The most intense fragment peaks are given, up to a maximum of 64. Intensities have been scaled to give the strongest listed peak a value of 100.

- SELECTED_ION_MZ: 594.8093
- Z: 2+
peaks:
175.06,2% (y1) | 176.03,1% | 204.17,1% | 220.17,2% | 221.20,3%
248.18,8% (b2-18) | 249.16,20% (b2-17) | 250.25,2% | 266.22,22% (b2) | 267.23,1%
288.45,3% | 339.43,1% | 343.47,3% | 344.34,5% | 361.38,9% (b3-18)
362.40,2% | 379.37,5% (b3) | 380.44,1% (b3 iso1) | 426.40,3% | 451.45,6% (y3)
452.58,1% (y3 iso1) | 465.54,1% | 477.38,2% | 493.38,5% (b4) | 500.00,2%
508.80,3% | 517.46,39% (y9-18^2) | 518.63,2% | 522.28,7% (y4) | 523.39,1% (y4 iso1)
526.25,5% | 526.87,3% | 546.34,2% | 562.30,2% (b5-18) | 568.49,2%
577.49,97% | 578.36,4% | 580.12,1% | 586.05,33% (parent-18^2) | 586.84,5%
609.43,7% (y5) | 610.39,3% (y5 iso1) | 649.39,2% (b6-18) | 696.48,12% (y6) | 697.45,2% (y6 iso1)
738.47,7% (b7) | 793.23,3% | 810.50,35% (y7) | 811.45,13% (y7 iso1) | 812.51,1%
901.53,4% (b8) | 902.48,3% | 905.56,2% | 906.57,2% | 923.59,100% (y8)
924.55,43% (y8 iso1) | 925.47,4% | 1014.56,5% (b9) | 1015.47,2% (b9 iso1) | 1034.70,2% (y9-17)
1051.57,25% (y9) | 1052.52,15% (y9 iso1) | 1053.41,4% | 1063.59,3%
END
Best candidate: HQLNSSAYIR, 0.99
Modified residues: none
Calculated mass: 1187.6047 Da
Precursor mass error: -0.6 ppm
Explained intensity: 71%
Residues whose order the peaks leave open: none

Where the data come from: The study's record names Bathymodiolus thermophilus and Bathymodiolus azoricus. The digesting enzyme was trypsin. Expect fragment mass errors of up to 0.5 m/z.